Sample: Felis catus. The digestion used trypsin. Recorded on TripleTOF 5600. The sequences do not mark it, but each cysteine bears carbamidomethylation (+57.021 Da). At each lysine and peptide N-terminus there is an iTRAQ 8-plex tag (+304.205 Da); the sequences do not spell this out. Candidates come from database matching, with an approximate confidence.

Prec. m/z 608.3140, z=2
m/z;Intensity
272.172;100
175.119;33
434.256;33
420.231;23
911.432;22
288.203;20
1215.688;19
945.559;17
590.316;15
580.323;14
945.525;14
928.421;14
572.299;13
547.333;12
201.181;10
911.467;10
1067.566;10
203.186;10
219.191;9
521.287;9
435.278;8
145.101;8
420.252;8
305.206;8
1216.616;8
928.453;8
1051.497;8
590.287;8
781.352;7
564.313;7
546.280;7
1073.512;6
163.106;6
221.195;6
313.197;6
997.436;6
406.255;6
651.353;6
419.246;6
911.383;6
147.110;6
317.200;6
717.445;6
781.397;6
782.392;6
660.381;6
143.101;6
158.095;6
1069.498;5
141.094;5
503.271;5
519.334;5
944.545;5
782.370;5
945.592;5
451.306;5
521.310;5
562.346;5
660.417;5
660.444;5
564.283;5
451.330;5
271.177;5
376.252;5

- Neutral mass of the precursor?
  1214.613 Da, found by subtracting 1.00728 from the m/z and multiplying the difference by 2.

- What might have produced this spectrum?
  #1 EMSEFIR (confidence 99%)

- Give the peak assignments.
  158.095 → y1-NH3
175.119 → y1
271.177 → y2-NH3
288.203 → y2
406.255 → a1
434.256 → b1
435.278 → y3
564.313 → y4
651.353 → y5
782.392 → y6
928.453 → b5

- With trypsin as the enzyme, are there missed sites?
  There are none.

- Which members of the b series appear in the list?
  b1 and b5.